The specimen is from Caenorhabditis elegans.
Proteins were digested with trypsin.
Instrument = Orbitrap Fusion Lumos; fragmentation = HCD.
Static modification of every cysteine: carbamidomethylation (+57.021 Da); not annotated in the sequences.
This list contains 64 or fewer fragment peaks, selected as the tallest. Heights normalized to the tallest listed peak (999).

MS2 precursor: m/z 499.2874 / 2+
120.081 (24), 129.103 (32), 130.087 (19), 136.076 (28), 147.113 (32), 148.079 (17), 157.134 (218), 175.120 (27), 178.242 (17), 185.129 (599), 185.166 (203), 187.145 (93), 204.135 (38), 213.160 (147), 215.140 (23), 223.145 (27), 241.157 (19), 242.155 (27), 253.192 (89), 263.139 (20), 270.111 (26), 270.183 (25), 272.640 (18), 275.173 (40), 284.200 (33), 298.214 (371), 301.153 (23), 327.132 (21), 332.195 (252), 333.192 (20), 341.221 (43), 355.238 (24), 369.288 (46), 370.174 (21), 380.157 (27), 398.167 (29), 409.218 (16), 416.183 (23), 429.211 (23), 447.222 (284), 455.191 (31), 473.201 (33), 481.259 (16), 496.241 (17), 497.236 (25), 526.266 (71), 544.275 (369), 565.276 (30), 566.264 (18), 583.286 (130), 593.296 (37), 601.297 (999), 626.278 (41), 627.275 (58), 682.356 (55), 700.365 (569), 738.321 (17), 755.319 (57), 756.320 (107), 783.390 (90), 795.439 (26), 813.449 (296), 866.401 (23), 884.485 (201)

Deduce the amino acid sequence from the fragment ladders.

Precursor m/z 499.2874 at 2+ works out to 996.560 Da neutral mass.

The y ions, taken from the C-terminus, build up from water plus a proton (19.018):
y1 147.113: +128.095 = K
y2 204.135: +57.022 = G
y3 275.173: +71.038 = A
y4 332.195: +57.022 = G
y5 447.222: +115.027 = tentatively D
y6 544.275: +97.053 = P
y7 601.297: +57.022 = G
y8 700.365: +99.068 = V
y9 813.449: +113.084 = L/I
y10 884.485: +71.036 = A
Difference between MH+ and the last y ion: 113.08 = L/I

b series, N-terminal end first, starting from the mass of a proton (1.007):
b2 185.129: +184.122 = a gap, perhaps A + L/I
b3 298.214: +113.085 = L/I

Putting the steps together: LALVGP{115.027}GAGK. This is not a full sequence. L = Leu or Ile.

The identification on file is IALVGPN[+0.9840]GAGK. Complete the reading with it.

N[+0.9840] accounts for the 115.027 gap (calc. 115.027).
Peptide mass: 996.560 Da (calculated).

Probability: 99%
What each peak is: 601.297 y7, 185.129 b2, 700.365 y8, 298.214 b3, 544.275 y6, 813.449 y9, 447.222 y5, 332.195 y4, 157.134 a2, 185.166 internal LV-CO, 884.485 y10, 213.160 internal LV, 341.221 internal ALVG, 275.173 y3, 204.135 y2, 284.200 internal ALV, 129.103 y1-H2O, 147.113 y1, 398.167 internal PN[+0.9840]GAG, 270.111 internal GPN[+0.9840], 270.183 internal LVG, 301.153 y7++, 327.132 internal GPN[+0.9840]G, 130.087 y1-NH3, 272.640 y6++